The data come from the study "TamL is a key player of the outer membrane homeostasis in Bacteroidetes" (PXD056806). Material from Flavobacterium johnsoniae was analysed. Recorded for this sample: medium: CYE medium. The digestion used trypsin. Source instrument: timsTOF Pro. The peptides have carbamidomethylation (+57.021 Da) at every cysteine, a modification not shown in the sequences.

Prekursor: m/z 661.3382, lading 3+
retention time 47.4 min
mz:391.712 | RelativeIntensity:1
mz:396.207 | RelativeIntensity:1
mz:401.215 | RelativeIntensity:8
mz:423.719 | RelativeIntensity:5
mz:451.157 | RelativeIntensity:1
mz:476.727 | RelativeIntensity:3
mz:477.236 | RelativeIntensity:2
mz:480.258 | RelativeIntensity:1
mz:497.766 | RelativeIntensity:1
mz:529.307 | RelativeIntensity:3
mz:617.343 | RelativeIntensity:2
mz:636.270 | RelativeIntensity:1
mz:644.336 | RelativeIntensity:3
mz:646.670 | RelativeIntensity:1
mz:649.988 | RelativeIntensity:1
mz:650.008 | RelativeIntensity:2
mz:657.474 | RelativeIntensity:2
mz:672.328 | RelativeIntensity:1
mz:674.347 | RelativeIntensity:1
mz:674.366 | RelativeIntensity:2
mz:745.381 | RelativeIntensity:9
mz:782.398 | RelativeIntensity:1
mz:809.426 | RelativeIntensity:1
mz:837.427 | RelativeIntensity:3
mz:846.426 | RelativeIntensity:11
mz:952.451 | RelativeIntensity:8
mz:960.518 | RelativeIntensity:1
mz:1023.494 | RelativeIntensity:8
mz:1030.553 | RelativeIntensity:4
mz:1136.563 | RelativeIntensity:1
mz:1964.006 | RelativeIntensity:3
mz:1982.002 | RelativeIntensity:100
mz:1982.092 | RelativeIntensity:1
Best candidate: FRVVN[Deamidated]GYDAITTDKPER (confidence 90%)
Elemental formula: C87H136N24O29 | Monoisotopic mass: 1980.9905 Da | Matched intensity: 89% | Protein: Large ribosomal subunit protein uL2 (rplB, A5FMZ7) | Position in protein: 15-31 | Taxon: Flavobacterium johnsoniae | Precursor neutral mass: 1980.993 Da
Fragment annotation: 401.215 y3, 423.719 y7 2+, 476.727 b8 2+, 480.258 y8 2+, 529.307 y4, 617.343 b5, 644.336 y5, 674.366 b6, 745.381 y6, 782.398 b14-H2O 2+, 809.426 a7, 837.427 b7, 846.426 y7, 952.451 b8, 1023.494 b9, 1030.553 y9, 1136.563 b10, 1982.002 precursor